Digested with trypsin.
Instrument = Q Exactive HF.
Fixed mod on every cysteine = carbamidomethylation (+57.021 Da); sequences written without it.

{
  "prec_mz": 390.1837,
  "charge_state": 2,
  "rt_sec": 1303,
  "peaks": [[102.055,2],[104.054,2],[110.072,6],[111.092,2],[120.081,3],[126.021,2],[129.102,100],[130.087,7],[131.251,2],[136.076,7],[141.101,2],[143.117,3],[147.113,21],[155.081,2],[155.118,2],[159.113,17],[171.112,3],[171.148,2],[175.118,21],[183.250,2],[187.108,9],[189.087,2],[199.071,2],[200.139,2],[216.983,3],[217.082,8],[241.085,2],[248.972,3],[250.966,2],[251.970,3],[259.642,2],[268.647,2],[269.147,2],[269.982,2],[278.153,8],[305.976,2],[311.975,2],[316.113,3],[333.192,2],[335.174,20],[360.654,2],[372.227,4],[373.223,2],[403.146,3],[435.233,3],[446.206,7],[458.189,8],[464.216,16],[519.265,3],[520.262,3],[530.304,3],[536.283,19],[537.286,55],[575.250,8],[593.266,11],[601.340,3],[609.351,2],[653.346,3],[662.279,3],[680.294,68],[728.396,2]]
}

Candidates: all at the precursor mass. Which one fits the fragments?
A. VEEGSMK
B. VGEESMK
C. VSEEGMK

VSEEGMK, option C. Matches among the b and y ions: 3 for A, 3 for B and 7 for C.

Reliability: 0.99
Annotated peaks: E immonium 102.055, M immonium 104.054, y1-H2O 129.102, y1-NH3 130.087, y1 147.113, a2 159.113, b2 187.108, y2 278.153, internal EEG 316.113, y3 335.174, internal SEEG 403.146, y4-H2O 446.206, y4 464.216, y5-H2O 575.250, y5 593.266, y6-H2O 662.279, y6 680.294